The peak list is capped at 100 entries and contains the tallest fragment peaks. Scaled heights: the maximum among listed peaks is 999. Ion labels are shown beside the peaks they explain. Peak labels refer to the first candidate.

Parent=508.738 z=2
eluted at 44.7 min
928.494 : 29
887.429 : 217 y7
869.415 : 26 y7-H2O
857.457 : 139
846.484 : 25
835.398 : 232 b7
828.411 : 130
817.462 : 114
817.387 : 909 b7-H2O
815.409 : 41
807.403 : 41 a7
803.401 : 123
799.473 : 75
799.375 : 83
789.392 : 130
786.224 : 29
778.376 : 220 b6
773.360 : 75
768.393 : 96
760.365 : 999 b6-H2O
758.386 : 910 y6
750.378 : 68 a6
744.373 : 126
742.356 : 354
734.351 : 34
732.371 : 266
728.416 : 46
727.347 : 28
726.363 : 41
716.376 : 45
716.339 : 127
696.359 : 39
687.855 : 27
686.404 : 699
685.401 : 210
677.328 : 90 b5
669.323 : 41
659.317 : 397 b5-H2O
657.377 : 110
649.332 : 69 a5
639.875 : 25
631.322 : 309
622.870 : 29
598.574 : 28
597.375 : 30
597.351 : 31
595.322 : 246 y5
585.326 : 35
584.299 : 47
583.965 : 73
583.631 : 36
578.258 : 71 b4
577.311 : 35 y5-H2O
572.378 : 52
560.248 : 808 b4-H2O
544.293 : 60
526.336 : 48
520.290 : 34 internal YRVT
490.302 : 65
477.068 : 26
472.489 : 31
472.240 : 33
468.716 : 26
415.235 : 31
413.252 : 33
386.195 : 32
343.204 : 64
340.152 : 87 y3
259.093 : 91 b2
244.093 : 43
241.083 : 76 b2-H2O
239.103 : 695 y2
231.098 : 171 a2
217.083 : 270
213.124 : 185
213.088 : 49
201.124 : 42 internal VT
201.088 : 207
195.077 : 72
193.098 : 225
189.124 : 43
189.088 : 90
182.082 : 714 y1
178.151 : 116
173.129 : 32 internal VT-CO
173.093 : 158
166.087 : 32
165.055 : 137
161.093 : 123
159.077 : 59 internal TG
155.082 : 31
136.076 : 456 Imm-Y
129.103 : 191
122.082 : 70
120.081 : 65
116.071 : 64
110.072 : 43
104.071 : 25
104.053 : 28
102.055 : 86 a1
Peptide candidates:
1. EEYRVTGY [high]
Modified residues: none; Formula: C45H65N11O16; Monoisotopic mass: 1015.4611 Da; Bond coverage: 7 of 7; Species: Homo sapiens; Order not shown by the fragments: none
Probable co-eluting peptide: AEMNGKLIAA (2+), giving 161.093: y2; 201.088: b2; 572.378: y6; 744.373: b7; 817.462: y8; 857.457: b8; 928.494: b9

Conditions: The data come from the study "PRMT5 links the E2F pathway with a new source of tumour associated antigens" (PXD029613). The sample under study is from Homo sapiens. Recorded for this sample: strain: HCT116; material: colon cancer cells. Digestion enzyme: none used. Note that the instrument was Orbitrap Fusion Lumos.